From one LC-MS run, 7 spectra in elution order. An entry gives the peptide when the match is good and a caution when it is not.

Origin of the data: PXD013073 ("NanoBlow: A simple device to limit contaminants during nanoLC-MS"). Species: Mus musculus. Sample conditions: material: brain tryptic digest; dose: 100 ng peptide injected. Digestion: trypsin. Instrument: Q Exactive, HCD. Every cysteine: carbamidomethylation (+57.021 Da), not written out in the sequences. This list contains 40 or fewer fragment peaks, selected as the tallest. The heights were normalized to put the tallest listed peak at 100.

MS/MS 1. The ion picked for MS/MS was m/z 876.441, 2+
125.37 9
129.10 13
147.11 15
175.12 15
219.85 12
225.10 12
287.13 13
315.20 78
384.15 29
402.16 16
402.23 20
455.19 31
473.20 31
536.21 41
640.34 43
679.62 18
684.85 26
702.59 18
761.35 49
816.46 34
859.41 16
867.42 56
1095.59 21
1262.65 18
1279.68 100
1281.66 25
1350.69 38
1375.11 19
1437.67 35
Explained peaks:
  147.11 y1 +K
  315.20 y3 +PA
  402.23 y4 +S
  1095.59 y11
  1279.68 y13 +PS
  640.34 y13(2+)
  1350.69 y14 +A
  402.16 b4
  473.20 b5 +A
  1437.67 b15
  129.10 y1-H2O
  1262.65 y13-NH3
  384.15 b4-H2O
  455.19 b5-H2O
  867.42 p-H2O(2+)
Candidate: ENSAAPSPGRPQSASPAK
Conf.: very likely, 90%
Calculated monoisotopic mass: 1750.8598 Da

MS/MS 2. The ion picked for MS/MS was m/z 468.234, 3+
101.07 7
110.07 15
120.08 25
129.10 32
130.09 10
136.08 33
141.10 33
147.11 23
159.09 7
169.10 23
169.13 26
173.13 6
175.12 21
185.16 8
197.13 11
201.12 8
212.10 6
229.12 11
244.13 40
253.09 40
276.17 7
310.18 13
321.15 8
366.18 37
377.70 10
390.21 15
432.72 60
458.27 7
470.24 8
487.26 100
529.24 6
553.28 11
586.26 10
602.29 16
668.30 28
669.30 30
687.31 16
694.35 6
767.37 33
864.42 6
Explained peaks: no assignments
Candidate: not identified

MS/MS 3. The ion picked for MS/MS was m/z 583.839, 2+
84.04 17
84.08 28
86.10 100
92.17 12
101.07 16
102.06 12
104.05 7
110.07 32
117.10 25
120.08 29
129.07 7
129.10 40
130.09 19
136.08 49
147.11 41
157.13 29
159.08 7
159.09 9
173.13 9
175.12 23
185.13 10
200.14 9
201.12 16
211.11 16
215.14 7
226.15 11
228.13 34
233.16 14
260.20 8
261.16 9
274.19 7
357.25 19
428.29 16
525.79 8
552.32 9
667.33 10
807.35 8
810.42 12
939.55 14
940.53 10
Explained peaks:
  147.11 y1 +K
  260.20 y2 +L
  357.25 y3 +P
  428.29 y4 +A
  939.55 y8
  228.13 b2 +VQ
  810.42 b7
  129.10 y1-H2O
  130.09 y1-NH3
  525.79 y9-NH3(2+)
  211.11 b2-NH3
  200.14 a2
  157.13 int. IA-CO
  185.13 int. IA
  84.04 immonium Q-NH3
  84.08 immonium K-NH3
  86.10 immonium L/I
  101.07 immonium Q
  110.07 immonium H
  120.08 immonium F
Candidate: VQFNHIAPLK
Conf.: near certain, 99%
Calculated monoisotopic mass: 1165.6608 Da

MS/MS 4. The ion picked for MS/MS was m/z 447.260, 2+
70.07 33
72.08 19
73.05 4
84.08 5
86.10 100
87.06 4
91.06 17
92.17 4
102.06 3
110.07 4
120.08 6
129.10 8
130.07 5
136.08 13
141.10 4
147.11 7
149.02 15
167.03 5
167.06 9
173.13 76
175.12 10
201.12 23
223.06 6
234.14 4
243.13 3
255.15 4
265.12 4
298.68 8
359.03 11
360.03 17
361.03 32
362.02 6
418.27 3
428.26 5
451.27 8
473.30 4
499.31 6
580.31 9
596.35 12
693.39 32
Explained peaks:
  175.12 y1 +R
  451.27 y3 +YL
  580.31 y4 +E
  693.39 y5 +L
  201.12 b2 +SI
  173.13 a2
  243.13 int. LE
  86.10 immonium L/I
  102.06 immonium E
  136.08 immonium Y
Candidate: SILEYLR
Conf.: toss-up, 50%

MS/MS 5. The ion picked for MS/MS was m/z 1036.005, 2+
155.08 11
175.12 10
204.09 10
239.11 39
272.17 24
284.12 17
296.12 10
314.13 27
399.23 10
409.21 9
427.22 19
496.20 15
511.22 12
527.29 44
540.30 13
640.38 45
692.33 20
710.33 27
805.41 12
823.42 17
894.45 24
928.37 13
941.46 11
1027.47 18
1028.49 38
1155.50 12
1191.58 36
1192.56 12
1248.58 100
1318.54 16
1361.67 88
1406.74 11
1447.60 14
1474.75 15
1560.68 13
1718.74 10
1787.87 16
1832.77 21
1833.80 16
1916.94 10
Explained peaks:
  175.12 y1 +R
  272.17 y2 +P
  527.29 y5 +PSA
  640.38 y6 +L
  941.46 y9 +GED
  1028.49 y10 +S
  1191.58 y11 +Y
  1248.58 y12 +G
  1361.67 y13 +I
  1474.75 y14 +I
  1787.87 y17 +PDT
  894.45 y17(2+)
  1916.94 y18 +E
  155.08 b2 +GP
  284.12 b3 +E
  496.20 b5 +PD
  710.33 b7 +TI
  823.42 b8 +I
  692.33 b7-H2O
  805.41 b8-H2O
  1027.47 p-NH3(2+)
  296.12 int. PDT-H2O
  314.13 int. PDT
  427.22 int. PDTI
  540.30 int. PDTII
Candidate: GPEPDTIIGYSGEDLPSAPR
Conf.: near certain, 99%
Calculated monoisotopic mass: 2069.9906 Da

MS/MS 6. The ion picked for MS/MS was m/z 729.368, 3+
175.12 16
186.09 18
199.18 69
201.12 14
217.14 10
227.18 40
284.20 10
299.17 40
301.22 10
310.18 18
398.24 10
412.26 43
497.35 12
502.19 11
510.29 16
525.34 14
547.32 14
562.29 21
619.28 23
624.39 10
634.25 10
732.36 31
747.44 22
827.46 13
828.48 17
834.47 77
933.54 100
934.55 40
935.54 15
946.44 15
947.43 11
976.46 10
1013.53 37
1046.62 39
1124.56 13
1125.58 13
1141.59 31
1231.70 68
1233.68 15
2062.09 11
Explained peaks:
  310.18 y2 +YK
  510.29 y4 +SL
  827.46 y7 +GFL
  1013.53 y9 +GE
  1141.59 y10 +Q
  634.25 b6
  946.44 b9 +IQA
  1124.56 y10-NH3
  562.29 y10-H2O(2+)
Candidate: SSADCLIQAVQGEGFLSLYK
Conf.: very likely, 90%
Calculated monoisotopic mass: 2185.0725 Da
Apparently also in the isolation window: LIGQIVSSITASLR (2+), giving y1 175.12, b2 227.18, b3 284.20, b4 412.26, b5 525.34, y5 547.32, y7 747.44, y8 834.47, y9 933.54, y10 1046.62, y12 1231.70

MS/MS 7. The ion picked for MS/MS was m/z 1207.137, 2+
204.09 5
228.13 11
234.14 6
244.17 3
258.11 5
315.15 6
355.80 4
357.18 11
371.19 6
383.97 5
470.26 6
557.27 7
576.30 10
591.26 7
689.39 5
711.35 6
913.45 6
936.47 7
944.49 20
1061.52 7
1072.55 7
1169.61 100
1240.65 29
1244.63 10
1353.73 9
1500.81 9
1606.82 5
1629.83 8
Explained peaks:
  234.14 y2 +SK
  576.30 y5 +NLD
  689.39 y6 +I
  944.49 y9 +PSA
  1072.55 y11 +GA
  1169.61 y12 +P
  1240.65 y13 +A
  1353.73 y14 +L
  1500.81 y15 +F
  1629.83 y16 +E
  228.13 b2 +VQ
  357.18 b3 +E
  470.26 b4 +I
  913.45 b7 +WQE
  1244.63 b10 +FLA
  258.11 int. QE
  315.15 int. WQ
  371.19 int. QEI
  557.27 int. QEIW
  591.26 int. WQEF
Candidate: VQEIWQEFLAPGAPSAINLDSK
Conf.: near certain, 99%
Calculated monoisotopic mass: 2412.2325 Da